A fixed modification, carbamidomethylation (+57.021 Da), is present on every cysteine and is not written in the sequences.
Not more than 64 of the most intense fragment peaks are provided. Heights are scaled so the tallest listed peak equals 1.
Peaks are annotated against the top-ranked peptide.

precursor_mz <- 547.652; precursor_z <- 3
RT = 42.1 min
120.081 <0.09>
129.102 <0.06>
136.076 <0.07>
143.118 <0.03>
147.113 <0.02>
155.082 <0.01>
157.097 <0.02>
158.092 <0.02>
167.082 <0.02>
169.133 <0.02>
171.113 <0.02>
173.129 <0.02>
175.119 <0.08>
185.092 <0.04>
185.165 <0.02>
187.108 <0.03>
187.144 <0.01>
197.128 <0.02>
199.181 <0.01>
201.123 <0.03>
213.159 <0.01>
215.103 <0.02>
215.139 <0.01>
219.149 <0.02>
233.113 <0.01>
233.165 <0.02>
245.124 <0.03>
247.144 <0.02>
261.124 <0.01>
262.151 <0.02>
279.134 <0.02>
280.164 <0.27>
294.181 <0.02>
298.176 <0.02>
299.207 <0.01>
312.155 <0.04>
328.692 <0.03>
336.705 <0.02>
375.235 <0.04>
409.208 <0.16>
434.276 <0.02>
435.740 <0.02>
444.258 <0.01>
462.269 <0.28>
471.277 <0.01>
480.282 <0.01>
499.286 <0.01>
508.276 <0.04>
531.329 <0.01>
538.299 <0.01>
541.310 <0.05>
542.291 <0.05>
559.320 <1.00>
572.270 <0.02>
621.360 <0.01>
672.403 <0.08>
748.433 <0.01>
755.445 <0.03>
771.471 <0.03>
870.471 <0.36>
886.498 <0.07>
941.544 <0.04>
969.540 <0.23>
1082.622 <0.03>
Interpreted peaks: Imm-Y = 136.076, GI-CO internal = 143.118, PS-CO internal = 157.097, y1-NH3 = 158.092, PS-H2O internal = 167.082, PV-CO internal = 169.133, GI internal = 171.113, SL-CO internal = 173.129, y1 = 175.119, PS internal = 185.092, VL-CO internal = 185.165, VD-CO internal = 187.108, PV internal = 197.128, SL internal = 201.123, VL internal = 213.159, VD internal = 215.103, y2-NH3 = 245.124, YP internal = 261.124, y2 = 262.151, b5 2+ = 280.164, PPV internal = 294.181, LPS internal = 298.176, b3 = 299.207, PVD internal = 312.155, b6 2+ = 328.692, y6 2+ = 336.705, y3 = 375.235, PPVD internal = 409.208, a4 = 434.276, b8 2+ = 435.740, b4-H2O = 444.258, b4 = 462.269, PPVDV internal = 508.276, a5 = 531.329, b5-H2O = 541.310, b5 = 559.320, PPVDVL internal = 621.360, y6 = 672.403, b7 = 755.445, y7 = 771.471, b8 = 870.471, y8 = 886.498, a9 = 941.544, b9 = 969.540, b10 = 1082.622
Candidate: KGIYPPVDVLPSLSR, probability 99%
Modified residues: none
Molecular formula: C76H125N19O21
Calculated monoisotopic mass: 1639.9297 Da
Share of listed intensity explained: 89%
Precursor neutral mass: 1639.934 Da
Order not fixed by the main ion series: K1-I3, P11-S12

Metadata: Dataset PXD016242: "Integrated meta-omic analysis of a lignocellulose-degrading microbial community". Recorded for this sample: organism: SEM1b microbial consortium (Ruminiclostridium thermocellum, Coprothermobacter proteolyticus, Methanothermobacter thermautotrophicus and others); material: cells from culture; medium: spruce cellulose medium; time: 23 h. Enzyme used for proteolysis: trypsin. Fragmentation by HCD; spectra measured on Q Exactive.